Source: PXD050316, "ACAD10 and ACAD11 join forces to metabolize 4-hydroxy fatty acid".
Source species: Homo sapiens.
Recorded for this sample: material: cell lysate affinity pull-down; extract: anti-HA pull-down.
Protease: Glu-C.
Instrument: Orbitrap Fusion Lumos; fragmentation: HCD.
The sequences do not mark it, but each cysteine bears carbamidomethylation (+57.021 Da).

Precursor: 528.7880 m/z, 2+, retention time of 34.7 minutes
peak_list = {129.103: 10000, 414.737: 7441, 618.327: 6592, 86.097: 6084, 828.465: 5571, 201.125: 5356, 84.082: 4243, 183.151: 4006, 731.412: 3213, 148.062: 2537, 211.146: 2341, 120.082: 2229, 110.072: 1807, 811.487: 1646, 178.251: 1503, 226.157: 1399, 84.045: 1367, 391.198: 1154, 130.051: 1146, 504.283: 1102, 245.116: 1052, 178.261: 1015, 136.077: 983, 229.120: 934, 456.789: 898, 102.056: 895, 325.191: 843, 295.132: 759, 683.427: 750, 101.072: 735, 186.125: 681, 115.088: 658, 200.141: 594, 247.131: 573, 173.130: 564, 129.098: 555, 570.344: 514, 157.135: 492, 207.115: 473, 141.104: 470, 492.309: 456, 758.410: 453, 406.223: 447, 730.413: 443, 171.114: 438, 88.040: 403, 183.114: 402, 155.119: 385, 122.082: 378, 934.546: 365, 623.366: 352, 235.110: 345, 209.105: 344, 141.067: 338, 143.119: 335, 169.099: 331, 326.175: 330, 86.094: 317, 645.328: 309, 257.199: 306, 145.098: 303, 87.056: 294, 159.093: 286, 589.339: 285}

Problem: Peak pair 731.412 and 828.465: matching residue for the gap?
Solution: The spacing of 97.053 matches proline (P), whose residue mass is 97.053.

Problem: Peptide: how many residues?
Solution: It contains 9 residues.

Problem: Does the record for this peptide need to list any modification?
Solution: No reportable modification.

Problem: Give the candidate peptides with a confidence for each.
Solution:
1) DLPLNISRE [firm]

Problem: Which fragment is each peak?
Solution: y1 = 148.062, y3 = 391.198, y4 = 504.283, y5 = 618.327, y6 = 731.412, y7 = 828.465, y7^2 = 414.737, b2 = 229.120, b3 = 326.175, y1-H2O = 130.051, y7-NH3^2 = 406.223, a1 = 88.040, a2 = 201.125, int(LP-CO) = 183.151, int(LP) = 211.146, int(PLN) = 325.191, imm. E-H2O = 84.045, imm. L/I = 86.097, imm. N = 87.056, imm. E = 102.056

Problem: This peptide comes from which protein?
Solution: Heat shock protein HSP 90-alpha (HSP90AA1, P07900), residues 393 to 401 (other genes whose proteins hold it: 3).

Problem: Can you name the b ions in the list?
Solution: b2 and b3.

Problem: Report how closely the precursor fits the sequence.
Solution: The theoretical value, m/z 528.7878, yields a relative error of +0.3 ppm.

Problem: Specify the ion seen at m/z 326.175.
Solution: The ion observed at m/z 326.175 is b3. It represents the first 3 residues (DLP), charge 1+.